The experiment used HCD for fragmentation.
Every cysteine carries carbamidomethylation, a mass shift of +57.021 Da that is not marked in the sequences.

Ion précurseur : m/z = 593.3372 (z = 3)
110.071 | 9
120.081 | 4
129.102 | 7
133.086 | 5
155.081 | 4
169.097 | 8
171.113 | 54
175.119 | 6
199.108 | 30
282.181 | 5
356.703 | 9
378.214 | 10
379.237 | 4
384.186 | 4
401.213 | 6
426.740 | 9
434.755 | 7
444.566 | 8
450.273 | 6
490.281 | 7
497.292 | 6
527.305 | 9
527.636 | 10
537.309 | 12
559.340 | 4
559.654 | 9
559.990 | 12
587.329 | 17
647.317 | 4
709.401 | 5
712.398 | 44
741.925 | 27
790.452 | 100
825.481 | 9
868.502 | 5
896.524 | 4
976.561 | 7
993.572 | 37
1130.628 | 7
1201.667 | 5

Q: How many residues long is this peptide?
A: The peptide is 17 residues long.

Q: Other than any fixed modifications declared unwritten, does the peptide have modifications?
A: No reportable modification.

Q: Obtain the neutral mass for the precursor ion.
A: 1776.990 Da, from (m/z − 1.00728) × 3.

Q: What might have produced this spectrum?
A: TPPPAIAHPALPTIPER 99%

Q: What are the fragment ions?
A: 790.452 = y15^2; 171.113 = a2; 712.398 = y6; 993.572 = y9; 199.108 = b2; 741.925 = y14^2; 587.329 = prec-18^3; 559.990 = y16^3 M+1; 527.636 = y15^3 M+1; 559.654 = y16^3; 356.703 = y6^2; 825.481 = y7; 527.305 = y15^3; 110.071 = imm(H); 169.097 = internal-PA; 1130.628 = y10; 497.292 = y9^2; 175.119 = y1; 450.273 = internal-PPAIA; 401.213 = y3; 282.181 = internal-PAI; 1201.667 = y11; 896.524 = y8; 384.186 = y3-17